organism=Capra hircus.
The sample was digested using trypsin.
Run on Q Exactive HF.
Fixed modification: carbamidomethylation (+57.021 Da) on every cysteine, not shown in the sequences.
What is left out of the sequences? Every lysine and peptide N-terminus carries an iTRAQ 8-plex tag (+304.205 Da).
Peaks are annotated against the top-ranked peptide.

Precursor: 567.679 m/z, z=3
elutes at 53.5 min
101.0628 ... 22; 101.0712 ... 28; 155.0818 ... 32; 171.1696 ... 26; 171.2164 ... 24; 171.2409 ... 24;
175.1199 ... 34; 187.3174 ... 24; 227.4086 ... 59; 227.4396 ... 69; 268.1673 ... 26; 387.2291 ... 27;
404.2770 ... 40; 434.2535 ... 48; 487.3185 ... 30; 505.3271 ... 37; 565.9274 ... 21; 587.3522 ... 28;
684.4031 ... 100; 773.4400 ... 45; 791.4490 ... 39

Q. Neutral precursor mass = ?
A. It comes to 1700.015 Da, via (m/z − 1.00728) × 3.

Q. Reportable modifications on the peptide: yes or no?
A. No.

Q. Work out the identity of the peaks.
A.
175.1199: y1 +R
587.3522: y5
684.4031: y6 +P
404.2770: b1 +V
505.3271: b2 +T
791.4490: b5 +AQS
487.3185: b2-H2O
773.4400: b5-H2O
155.0818: PG internal
268.1673: IPG internal
101.0712: imm. Q

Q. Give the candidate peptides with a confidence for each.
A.
#1 VTAQSIIPGILER - 0.99

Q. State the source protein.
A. Clustered mitochondria protein homolog (CLUH, A0A452DQ90), residues 520 to 532 (other genes whose proteins hold it: 4).

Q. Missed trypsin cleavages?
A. No.

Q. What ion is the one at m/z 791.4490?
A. The ion at m/z 791.4490 is b5, corresponding to the first 5 residues (VTAQS), charge 1+.